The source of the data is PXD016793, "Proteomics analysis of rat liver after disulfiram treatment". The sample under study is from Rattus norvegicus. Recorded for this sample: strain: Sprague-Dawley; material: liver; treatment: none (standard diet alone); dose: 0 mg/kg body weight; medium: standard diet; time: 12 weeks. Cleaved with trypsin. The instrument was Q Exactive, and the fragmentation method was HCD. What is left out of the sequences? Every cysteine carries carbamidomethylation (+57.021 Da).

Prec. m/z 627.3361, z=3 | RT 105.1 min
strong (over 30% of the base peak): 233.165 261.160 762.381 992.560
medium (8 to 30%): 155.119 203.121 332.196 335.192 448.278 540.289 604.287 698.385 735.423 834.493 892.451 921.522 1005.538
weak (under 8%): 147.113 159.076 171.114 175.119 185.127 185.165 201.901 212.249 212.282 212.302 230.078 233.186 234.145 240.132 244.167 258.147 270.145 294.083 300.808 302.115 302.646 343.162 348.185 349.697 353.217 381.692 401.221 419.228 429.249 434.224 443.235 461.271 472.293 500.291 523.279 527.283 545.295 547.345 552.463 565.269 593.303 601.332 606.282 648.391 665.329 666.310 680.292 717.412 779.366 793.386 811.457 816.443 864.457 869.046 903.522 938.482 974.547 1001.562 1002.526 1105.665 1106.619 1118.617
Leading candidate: VGEGEHAVLLLPGM[+15.9949]LGSGK (confidence 99%)
Theoretical neutral mass: 1878.9873 Da; Precursor mass error: -0.5 ppm; Bond coverage: 10 of 18; Measured neutral mass: 1878.986 Da; Order taken from the database: V1-G4, E5-A7, G13-M14, G16-G18
Annotation:
147.113,y1
348.185,y4
461.271,y5
665.329,y7
762.381,y8
381.692,y8^2
343.162,b4
680.292,b7
779.366,b8
892.451,b9
1005.538,b10
1118.617,b11
601.332,y7-CH4SO
698.385,y8-CH4SO
349.697,y8-CH4SO^2
258.147,a3
864.457,a9
Probably mixed in: FLASVSTVLTSK (2+, m/z 626.86): y2 234.145, b2 261.160, b3 332.196, y3 335.192, b4 419.228, y4 448.278, y5 547.345, y6 648.391, y7 735.423, y8 834.493, y9 921.522, y10 992.560